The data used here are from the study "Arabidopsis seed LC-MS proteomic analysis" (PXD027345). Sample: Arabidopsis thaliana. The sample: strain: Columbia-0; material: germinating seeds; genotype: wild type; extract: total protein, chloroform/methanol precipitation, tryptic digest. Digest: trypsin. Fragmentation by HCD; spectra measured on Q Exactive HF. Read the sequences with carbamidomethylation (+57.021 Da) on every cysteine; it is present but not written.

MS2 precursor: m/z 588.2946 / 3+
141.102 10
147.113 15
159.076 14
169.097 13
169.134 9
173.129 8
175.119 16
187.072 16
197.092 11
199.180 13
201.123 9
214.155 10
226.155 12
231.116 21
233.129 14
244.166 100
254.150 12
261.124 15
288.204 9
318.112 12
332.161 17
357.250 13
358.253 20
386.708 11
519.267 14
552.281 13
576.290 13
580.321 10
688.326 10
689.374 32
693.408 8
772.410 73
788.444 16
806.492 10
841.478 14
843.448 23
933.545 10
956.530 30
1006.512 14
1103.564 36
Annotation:
y1 +R: 175.12
y4 +TYH: 576.29
y6 +PV: 772.41
y6++: 386.71
y7 +A: 843.45
y8 +Y: 1006.51
y9 +P: 1103.56
y9++: 552.28
b2 +DA: 187.07
b3 +M: 318.11
a2: 159.08
int. APY: 332.16
Peptide call: DAMATVAPYAPVTYHR (very high)
Modified residues: none | Calculated monoisotopic mass: 1761.8508 Da | Share of listed intensity explained: 35% | Bond coverage: 8 of 15 | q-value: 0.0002 | Neutral mass: 1761.862 Da | Residues whose order the peaks leave open: D1-A2, A4-A7, P11-V12, T13-H15